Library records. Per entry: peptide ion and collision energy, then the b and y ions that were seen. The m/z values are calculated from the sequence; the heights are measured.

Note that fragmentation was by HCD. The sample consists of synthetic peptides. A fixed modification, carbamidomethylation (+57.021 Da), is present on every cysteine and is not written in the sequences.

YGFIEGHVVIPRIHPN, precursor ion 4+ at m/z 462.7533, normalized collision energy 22
741.417 4 <b13²⁺>
740.923 4 <y13²⁺>
733.410 1 <y6>
684.875 6 <b12²⁺>
684.381 11 <y12²⁺>
636.358 2 <y5>
619.859 5 <y11²⁺>
591.349 1 <y10²⁺>
572.651 3 <b15³⁺>
562.314 100 <y15³⁺>
558.298 1 <b10²⁺>
543.307 41 <y14³⁺>
540.300 11 <b14³⁺>
522.819 4 <y9²⁺>
494.614 15 <b13³⁺>
494.284 25 <y13³⁺>
473.285 3 <y8²⁺>
456.919 4 <b12³⁺>
456.590 7 <y12³⁺>
413.575 8 <y11³⁺>
402.687 1 <b7²⁺>
368.160 2 <b3>
230.114 15 <y2>
221.092 12 <b2>
133.061 4 <y1>

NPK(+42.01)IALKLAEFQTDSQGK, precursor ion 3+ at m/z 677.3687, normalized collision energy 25
1223.590 5 <y11>
1120.672 14 <b10>
1110.506 18 <y10>
1039.469 21 <y9>
958.528 30 <y17²⁺>
942.497 5 <b17²⁺>
910.427 33 <y8>
910.002 44 <y16²⁺>
824.949 100 <y15²⁺>
768.407 65 <y14²⁺>
763.358 30 <y7>
732.888 14 <y13²⁺>
698.403 18 <b12²⁺>
679.414 18 <b6>
676.346 19 <y12²⁺>
635.299 56 <y6>
634.374 7 <b11²⁺>
566.330 5 <b5>
560.840 16 <b10²⁺>
534.252 19 <y5>
520.238 5 <y9²⁺>
496.319 12 <b9²⁺>
495.293 21 <b4>
460.800 4 <b8²⁺>
455.717 16 <y8²⁺>
419.225 19 <y4>
404.258 5 <b7²⁺>
382.208 32 <b3>
332.193 4 <y3>
212.103 4 <b2>
204.134 7 <y2>
147.113 19 <y1>

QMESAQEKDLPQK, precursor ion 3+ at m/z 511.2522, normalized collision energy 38
1056.568 3 <y9>
985.531 5 <y8>
857.473 20 <y7>
728.430 18 <y6>
702.345 1 <y12²⁺>
636.825 8 <y11²⁺>
600.335 24 <y5>
572.304 18 <y10²⁺>
547.218 3 <b5>
528.788 13 <y9²⁺>
493.269 4 <y8²⁺>
485.308 29 <y4>
429.240 1 <y7²⁺>
389.149 1 <b3>
372.224 100 <y3>
364.719 2 <y6²⁺>
275.171 12 <y2>
260.106 3 <b2>
186.616 2 <y3²⁺>
147.113 37 <y1>

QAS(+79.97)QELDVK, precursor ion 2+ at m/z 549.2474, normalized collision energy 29
898.392 11 <y7>
852.313 3 <b7>
731.393 4 <y6>
603.335 33 <y5>
474.292 25 <y4>
361.208 31 <y3>
246.181 100 <y2>
200.103 10 <b2>
147.113 45 <y1>

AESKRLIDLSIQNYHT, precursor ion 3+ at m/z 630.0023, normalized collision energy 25
1226.710 5 <b11>
1113.626 9 <b10>
1090.516 10 <y9>
1026.594 9 <b9>
975.489 16 <y8>
913.510 14 <b8>
908.981 1 <y15²⁺>
884.971 2 <b15²⁺>
862.405 34 <y7>
844.460 42 <y14²⁺>
816.441 29 <b14²⁺>
800.944 3 <y13²⁺>
798.483 7 <b7>
775.373 30 <y6>
736.896 6 <y12²⁺>
734.910 26 <b13²⁺>
685.399 4 <b6>
677.888 21 <b12²⁺>
662.289 65 <y5>
613.859 44 <b11²⁺>
572.315 2 <b5>
557.317 71 <b10²⁺>
534.231 31 <y4>
513.801 52 <b9²⁺>
488.248 8 <y8²⁺>
457.259 100 <b8²⁺>
431.706 10 <y7²⁺>
420.188 11 <y3>
399.745 29 <b7²⁺>
388.190 19 <y6²⁺>
343.203 5 <b6²⁺>
331.648 11 <y5²⁺>
288.119 4 <b3>
286.661 2 <b5²⁺>
257.124 48 <y2>
201.087 45 <b2>
120.066 3 <y1>

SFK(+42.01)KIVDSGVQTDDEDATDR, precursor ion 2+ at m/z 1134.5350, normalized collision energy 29
1735.762 29 <y16>
1622.678 56 <y15>
1523.609 39 <y14>
1408.582 58 <y13>
1321.550 24 <y12>
1264.529 7 <y11>
1165.460 28 <y10>
1017.485 16 <y18²⁺>
936.354 6 <y8>
932.432 23 <y17²⁺>
860.488 32 <b7>
821.327 31 <y7>
745.461 40 <b6>
706.300 24 <y6>
646.392 73 <b5>
577.258 8 <y5>
533.308 18 <b4>
462.231 48 <y4>
405.213 100 <b3>
235.108 5 <b2>
175.119 35 <y1>

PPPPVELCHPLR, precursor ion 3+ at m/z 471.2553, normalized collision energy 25
1120.593 3 <y9>
924.472 2 <y7>
890.444 5 <b8>
795.429 3 <y6>
730.413 3 <b7>
682.345 5 <y5>
657.853 36 <y11²⁺>
617.329 6 <b6>
609.327 100 <y10²⁺>
560.800 22 <y9²⁺>
522.315 8 <y4>
514.255 5 <b9²⁺>
512.274 2 <y8²⁺>
398.218 3 <y6²⁺>
385.256 17 <y3>
341.676 2 <y5²⁺>
261.661 4 <y4²⁺>
195.113 8 <b2>
175.119 3 <y1>

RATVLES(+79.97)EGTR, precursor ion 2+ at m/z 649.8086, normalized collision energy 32
670.388 32 <b6>
541.346 28 <b5>
462.231 70 <y4>
428.262 23 <b4>
333.188 100 <y3>
228.146 11 <b2>
175.119 52 <y1>

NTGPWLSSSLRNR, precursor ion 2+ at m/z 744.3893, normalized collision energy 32
1313.660 43 <b12>
1199.617 20 <b11>
932.527 18 <y8>
819.443 45 <y7>
687.368 59 <y12²⁺>
636.844 100 <y11²⁺>
608.333 84 <y10²⁺>
289.162 22 <y2>
216.098 49 <b2>
175.119 94 <y1>

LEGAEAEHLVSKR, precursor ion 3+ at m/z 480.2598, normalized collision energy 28
939.537 1 <y8>
868.500 2 <y7>
739.457 4 <y6>
663.344 33 <y12²⁺>
602.398 4 <y5>
598.823 100 <y11²⁺>
570.312 4 <y10²⁺>
534.793 6 <y9²⁺>
489.314 4 <y4>
470.272 5 <y8²⁺>
390.246 3 <y3>
370.232 3 <y6²⁺>
300.155 1 <b3>
243.134 14 <b2>
175.119 3 <y1>

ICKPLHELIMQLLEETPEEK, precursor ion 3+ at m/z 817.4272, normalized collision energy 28
1476.807 5 <b12>
1363.723 6 <b11>
1346.651 20 <y11>
1235.664 10 <b10>
1215.610 20 <y10>
1169.095 2 <y19²⁺>
1104.623 22 <b9>
1089.080 14 <y18²⁺>
1087.552 44 <y9>
1025.032 9 <y17²⁺>
991.539 15 <b8>
976.506 9 <y16²⁺>
975.015 11 <b16²⁺>
974.468 100 <y8>
924.492 15 <b15²⁺>
878.455 6 <b7>
861.384 86 <y7>
859.970 12 <b14²⁺>
795.449 39 <b13²⁺>
749.413 4 <b6>
738.907 95 <b12²⁺>
732.341 36 <y6>
682.365 92 <b11²⁺>
618.336 27 <b10²⁺>
608.309 4 <y10²⁺>
603.298 26 <y5>
552.815 39 <b9²⁺>
502.251 61 <y4>
496.273 35 <b8²⁺>
487.737 4 <y8²⁺>
439.731 14 <b7²⁺>
402.217 2 <b3>
276.155 12 <y2>
274.122 34 <b2>
147.113 8 <y1>

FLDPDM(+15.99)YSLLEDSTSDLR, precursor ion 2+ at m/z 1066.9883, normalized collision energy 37
1398.675 18 <y12>
1235.611 41 <y11>
1148.579 27 <y10>
1035.495 45 <y9>
922.411 41 <y8>
793.369 27 <y7>
678.342 47 <y6>
591.310 4 <y5>
490.262 5 <y4>
403.230 4 <y3>
376.187 10 <b3>
288.203 100 <y2>
261.160 10 <b2>
175.119 25 <y1>